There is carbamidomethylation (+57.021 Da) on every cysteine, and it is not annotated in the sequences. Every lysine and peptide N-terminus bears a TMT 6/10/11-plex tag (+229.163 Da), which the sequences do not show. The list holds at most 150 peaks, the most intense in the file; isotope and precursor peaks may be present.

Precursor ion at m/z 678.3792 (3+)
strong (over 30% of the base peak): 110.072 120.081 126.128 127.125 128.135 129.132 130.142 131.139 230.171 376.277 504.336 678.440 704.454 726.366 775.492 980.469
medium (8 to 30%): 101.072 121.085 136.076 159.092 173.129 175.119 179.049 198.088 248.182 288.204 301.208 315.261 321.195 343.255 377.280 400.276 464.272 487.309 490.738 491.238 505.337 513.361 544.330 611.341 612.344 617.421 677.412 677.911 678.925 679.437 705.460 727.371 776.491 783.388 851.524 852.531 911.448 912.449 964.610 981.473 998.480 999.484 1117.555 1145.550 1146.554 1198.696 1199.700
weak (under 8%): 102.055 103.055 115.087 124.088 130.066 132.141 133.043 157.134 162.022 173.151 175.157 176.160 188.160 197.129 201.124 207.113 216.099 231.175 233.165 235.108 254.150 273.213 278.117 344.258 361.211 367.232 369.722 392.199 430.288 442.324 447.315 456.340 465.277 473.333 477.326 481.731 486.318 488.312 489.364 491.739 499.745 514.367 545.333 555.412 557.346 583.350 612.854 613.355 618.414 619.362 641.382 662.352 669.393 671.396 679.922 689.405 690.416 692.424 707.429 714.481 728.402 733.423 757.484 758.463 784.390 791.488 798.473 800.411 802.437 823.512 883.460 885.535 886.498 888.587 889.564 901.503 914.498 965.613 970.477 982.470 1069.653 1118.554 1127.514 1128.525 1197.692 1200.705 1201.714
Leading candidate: AYFN[+0.9840]GQSFIASIQK
Estimated probability: 99%
Lower-ranked matches: none close
Modified residues: deamidation on N4
Molecular formula: C89[13C]8H147N19[15N]2O26
Calculated mass: 2032.1035 Da
Precursor mass error: +6.0 ppm
From protein: Laminin subunit alpha-4 (LAMA4, Q16363)
Location: 1237-1250
Neutral mass: 2032.116 Da
Order taken from the database: none
Fragment assignments:
101.072	Imm-Q
120.081	Imm-F
121.085	Imm-F isotope
126.128	tag reporter
127.125	tag reporter
128.135	tag reporter
129.132	tag reporter
130.142	tag reporter
131.139	tag reporter
132.141	tag reporter isotope
136.076	Imm-Y
173.129	int. SI-CO
198.088	int. QS-H2O
201.124	int. SI
207.113	int. SF-CO
216.099	int. QS
230.171	intact tag
231.175	intact tag isotope
235.108	int. SF
273.213	a1
301.208	b1
376.277	y1
377.280	y1 isotope
464.272	b2
465.277	b2 isotope
487.309	y2-NH3
488.312	y2-NH3 isotope
504.336	y2
505.337	y2 isotope
583.350	a3
611.341	b3
612.344	b3 isotope
617.421	y3
704.454	y4
705.460	y4 isotope
726.366	b4
727.371	b4 isotope
757.484	y5-H2O
758.463	y5-NH3
775.492	y5
776.491	y5 isotope
783.388	b5
784.390	b5 isotope
883.460	a6
911.448	b6
912.449	b6 isotope
980.469	b7-H2O
981.473	b7-H2O isotope
982.470	b7-H2O 2nd isotope
998.480	b7
999.484	b7 isotope
1117.555	a8
1118.554	a8 isotope
1145.550	b8
1146.554	b8 isotope

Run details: Species sampled: Homo sapiens. Sample conditions: run type: fraction series; material: synovial tissue; mixed groups: rheumatoid arthritis pools and osteoarthritis pools; extract: high pH reversed-phase peptide fraction. The proteins were cleaved with trypsin. Acquisition details: instrument Q Exactive, fragmentation HCD.